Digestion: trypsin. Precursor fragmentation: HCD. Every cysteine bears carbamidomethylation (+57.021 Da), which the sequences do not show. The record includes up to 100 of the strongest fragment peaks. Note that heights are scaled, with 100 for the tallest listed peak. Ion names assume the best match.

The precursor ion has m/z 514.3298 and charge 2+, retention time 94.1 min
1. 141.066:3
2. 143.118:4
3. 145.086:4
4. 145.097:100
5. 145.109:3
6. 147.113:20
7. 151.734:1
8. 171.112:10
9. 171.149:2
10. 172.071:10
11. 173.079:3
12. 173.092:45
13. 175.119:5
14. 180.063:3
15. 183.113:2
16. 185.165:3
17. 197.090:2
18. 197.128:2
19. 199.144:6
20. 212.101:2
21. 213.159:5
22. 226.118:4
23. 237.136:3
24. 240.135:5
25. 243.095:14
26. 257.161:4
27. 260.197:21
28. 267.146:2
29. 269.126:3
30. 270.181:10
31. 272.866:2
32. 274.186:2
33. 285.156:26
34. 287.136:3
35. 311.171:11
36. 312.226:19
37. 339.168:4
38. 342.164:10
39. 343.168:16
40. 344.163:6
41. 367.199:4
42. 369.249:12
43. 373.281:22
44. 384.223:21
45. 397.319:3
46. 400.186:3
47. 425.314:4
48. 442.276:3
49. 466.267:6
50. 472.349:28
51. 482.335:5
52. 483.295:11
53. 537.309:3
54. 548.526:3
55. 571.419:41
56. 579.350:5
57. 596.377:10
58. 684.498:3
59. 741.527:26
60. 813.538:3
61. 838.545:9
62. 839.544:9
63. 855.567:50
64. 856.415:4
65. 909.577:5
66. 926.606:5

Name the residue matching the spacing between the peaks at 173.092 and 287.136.
For a gap of 114.044, the match is asparagine (N), with residue mass 114.043.

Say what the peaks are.
143.118: internal GI-CO, 145.097: a2, 147.113: y1, 171.112: internal GI, 171.149: internal VV-CO, 172.071: internal NG, 173.092: b2, 185.165: internal IV-CO, 199.144: internal VV, 213.159: internal IV, 260.197: y2, 269.126: b3-H2O, 270.181: internal GIV, 285.156: internal NGI, 287.136: b3, 312.226: internal IVV, 369.249: internal GIVV, 373.281: y3, 384.223: internal NGIV, 425.314: internal IVVL, 472.349: y4, 571.419: y5, 684.498: y6, 741.527: y7, 838.545: y8-NH3, 839.544: y8-NH3 isotope, 855.567: y8, 909.577: y9-NH3, 926.606: y9

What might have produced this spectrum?
TANGIVVLIK (0.99)

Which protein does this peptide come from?
Large ribosomal subunit protein bL25 (rplY, Q6MJR4, Bdellovibrio bacteriovorus), residues 69 to 78.

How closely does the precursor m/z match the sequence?
Computed m/z 514.3291, giving +1.3 ppm error.

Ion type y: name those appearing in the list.
y1, y2, y3, y4, y5, y6, y7, y8 and y9.

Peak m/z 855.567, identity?
The ion y8 accounts for m/z 855.567: the last 8 residues (NGIVVLIK), charge 1+.